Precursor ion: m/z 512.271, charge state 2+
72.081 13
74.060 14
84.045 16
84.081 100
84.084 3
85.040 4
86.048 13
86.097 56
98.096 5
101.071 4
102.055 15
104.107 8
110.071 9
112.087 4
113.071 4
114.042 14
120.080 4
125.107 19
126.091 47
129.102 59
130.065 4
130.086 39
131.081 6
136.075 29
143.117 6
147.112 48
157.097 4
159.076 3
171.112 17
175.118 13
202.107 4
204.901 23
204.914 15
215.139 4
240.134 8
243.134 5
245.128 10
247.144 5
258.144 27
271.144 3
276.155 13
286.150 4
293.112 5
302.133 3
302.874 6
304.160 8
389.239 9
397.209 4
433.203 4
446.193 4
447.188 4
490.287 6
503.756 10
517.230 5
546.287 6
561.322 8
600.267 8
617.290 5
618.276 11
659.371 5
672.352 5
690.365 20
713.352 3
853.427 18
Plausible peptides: {"(+42.01)-KYEATLEK": "probable"}
Bonds covered: 7 of 7
Assignments:
84.081  imm. K-NH3
129.102  y1-H2O
86.097  imm. L/I
147.112  y1
130.086  y1-NH3
136.075  imm. Y
258.144  y2-H2O
690.365  y6
853.427  y7
171.112  b1
84.045  imm. E-H2O
102.055  imm. E
74.060  imm. T
276.155  y2
618.276  b5-NH3
503.756  prec-NH3^2
389.239  y3
561.322  y5
490.287  y4
143.117  a1
617.290  b5-H2O
517.230  b4-NH3
672.352  y6-H2O
446.193  b3-NH3
302.133  EAT internal

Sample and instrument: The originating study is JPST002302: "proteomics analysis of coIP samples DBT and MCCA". The sample material stems from Mus musculus. The sample: genotype: wild type; treatment: IgG control pull-down. The peptides come from proteins digested with trypsin. Note that the data were acquired on Q Exactive with HCD fragmentation.